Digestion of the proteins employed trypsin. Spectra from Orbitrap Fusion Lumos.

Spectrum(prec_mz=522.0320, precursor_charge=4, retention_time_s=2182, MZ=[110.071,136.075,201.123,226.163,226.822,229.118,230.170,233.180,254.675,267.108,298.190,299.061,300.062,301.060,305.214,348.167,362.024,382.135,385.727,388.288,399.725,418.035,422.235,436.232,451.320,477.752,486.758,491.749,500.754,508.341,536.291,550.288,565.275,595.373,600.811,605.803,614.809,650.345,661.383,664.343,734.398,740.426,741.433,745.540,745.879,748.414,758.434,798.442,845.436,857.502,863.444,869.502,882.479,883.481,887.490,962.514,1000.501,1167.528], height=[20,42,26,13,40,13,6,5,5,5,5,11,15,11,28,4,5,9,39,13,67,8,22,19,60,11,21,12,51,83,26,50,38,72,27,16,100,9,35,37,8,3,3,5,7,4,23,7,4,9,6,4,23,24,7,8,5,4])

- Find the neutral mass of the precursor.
  Computed: 2084.099 Da. Method: (m/z − 1.00728) × 4.

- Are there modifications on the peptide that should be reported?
  Yes, record a TMTpro tag on K4 and a TMTpro tag on K13.

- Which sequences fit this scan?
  {"VEGK(tmtpro)EDHEVYSGK(tmtpro)": 0.99}

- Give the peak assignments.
  y_1 +K(tmtpro) 451.320, y_1 2+ 226.163, y_2 +G 508.341, y_2 2+ 254.675, y_3 +S 595.373, y_3 2+ 298.190, y_4 +Y 758.434, y_5 +V 857.502, b_2 +VE 229.118, b_6 962.514, b_7 2+ +H 550.288, b_8 2+ +E 614.809, b_9 2+ +V 664.343, b_10 2+ +Y 745.879, y_4-H2O 740.426, b_8-H2O 2+ 605.803, a_2 201.123, internal HE 267.108, internal EDH 382.135, internal GK(tmtpro)ED 734.398, internal EGK(tmtpro)E 748.414, imm H 110.071, imm Y 136.075, cleaved tag 305.214

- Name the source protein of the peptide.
  Copper-containing nitrite reductase (Bd2608, Q6MK08), residues 320 to 332.